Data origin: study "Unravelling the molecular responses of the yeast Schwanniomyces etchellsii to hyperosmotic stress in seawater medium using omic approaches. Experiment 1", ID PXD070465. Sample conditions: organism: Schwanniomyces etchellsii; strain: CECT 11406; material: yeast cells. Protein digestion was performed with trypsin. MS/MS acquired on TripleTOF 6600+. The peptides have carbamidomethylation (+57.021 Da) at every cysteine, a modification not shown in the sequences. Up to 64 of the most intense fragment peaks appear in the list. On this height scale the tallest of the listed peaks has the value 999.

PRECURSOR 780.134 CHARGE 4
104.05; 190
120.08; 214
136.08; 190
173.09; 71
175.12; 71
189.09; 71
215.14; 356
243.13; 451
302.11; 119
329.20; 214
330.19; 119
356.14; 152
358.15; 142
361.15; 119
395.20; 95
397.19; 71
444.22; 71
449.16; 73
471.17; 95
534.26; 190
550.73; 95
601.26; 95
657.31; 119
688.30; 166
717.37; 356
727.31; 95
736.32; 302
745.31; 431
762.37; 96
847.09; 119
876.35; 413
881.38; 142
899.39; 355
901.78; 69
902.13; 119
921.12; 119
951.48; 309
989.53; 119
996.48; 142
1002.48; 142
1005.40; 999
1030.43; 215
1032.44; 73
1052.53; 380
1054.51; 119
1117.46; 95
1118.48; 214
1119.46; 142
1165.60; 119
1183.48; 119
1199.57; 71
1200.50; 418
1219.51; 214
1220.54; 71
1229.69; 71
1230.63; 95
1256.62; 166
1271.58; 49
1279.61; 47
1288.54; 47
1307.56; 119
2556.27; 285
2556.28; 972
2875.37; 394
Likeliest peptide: IEDGFPEEDTLFKDHDRETLVQQSLR, very likely
Mods: none; Theoretical neutral mass: 3116.5051 Da; Explained intensity: 20%; Backbone bonds with an ion: 7 of 25; Neutral mass: 3116.507 Da; Residues the ladder does not order: I1-E2, P6-E7, E8-D16, R17-L25
Peak annotations:
mz,ion
175.12,y1
1229.69,y10
1165.60,y19++
2556.27,y21
901.78,y22+++
2875.37,y24
243.13,b2
358.15,b3
215.14,a2
356.14,PEE internal
471.17,PEED internal
120.08,imm. F
Probably co-isolated: HPDADSLYMSTIEMGDEDGPR, charge 3, m/z 779.33; its peaks: y4 444.22, b7 736.32, y7 745.31, y8 876.35, b8 899.39, y9 1005.40, b9 1030.43, b10 1117.46